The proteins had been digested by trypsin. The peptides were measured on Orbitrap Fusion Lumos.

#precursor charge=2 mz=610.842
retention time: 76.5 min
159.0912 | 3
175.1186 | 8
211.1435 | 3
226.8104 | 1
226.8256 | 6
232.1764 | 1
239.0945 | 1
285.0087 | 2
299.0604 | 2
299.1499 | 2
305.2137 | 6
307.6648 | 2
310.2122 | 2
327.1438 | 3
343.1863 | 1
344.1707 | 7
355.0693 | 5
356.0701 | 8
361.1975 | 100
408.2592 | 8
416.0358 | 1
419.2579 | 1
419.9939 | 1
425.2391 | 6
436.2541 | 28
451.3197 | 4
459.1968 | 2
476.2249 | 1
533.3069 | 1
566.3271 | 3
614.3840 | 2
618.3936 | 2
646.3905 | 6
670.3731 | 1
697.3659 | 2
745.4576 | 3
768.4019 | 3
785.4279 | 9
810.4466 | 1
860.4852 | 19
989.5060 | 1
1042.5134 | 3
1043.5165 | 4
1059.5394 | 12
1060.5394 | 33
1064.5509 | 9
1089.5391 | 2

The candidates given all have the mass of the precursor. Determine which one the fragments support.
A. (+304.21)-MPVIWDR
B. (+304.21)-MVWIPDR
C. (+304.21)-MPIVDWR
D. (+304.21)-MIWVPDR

Answer: C ((+304.21)-MPIVDWR). Matched b and y ions: 6 for A, 3 for B, 9 for C and 3 for D.

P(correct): 99%
Ion assignments: W immonium (159.0912), y1 (175.1186), int. PI (211.1435), tag ion (305.2137), int. PIV (310.2122), y2-H2O (343.1863), y2-NH3 (344.1707), y2 (361.1975), a1 (408.2592), int. PIVD (425.2391), b1 (436.2541), y3-NH3 (459.1968), y3 (476.2249), b2 (533.3069), a3 (618.3936), b3 (646.3905), b4 (745.4576), y6-NH3 (768.4019), y6 (785.4279), b5 (860.4852)